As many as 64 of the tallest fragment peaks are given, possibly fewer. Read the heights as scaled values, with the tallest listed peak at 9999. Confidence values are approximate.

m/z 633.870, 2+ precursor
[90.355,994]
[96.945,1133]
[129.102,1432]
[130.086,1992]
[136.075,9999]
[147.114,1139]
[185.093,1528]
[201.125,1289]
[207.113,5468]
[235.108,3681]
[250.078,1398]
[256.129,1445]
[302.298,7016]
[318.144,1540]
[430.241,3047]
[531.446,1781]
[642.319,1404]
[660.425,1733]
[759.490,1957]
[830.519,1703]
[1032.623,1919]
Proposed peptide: YATTAVTSLVLK
Posterior probability: 0.90
Modifications: none; Chemical formula: C58H99N13O18; Intensity explained: 61%; Bonds covered: 5 of 11; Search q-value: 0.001; Observed mass: 1265.725 Da; Order not fixed by the main ion series: Y1-A2, T7-L11
Identified fragments: {"136.075": "imm(Y)", "207.113": "a2+", "235.108": "b2+", "130.086": "y1-NH3+", "759.490": "y7+", "1032.623": "y10+", "660.425": "y6+", "830.519": "y8+", "318.144": "b3-H2O+", "129.102": "y1-H2O+", "147.114": "y1+"}

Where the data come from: Species listed for the study: Hordeum vulgare and Rhizopus arrhizus. Sample details: treatment: solid-state fermentation with Rhizopus oryzae; material: brewer's spent grain. Protease for the digest: trypsin. Spectra from Q Exactive HF, fragmentation method HCD.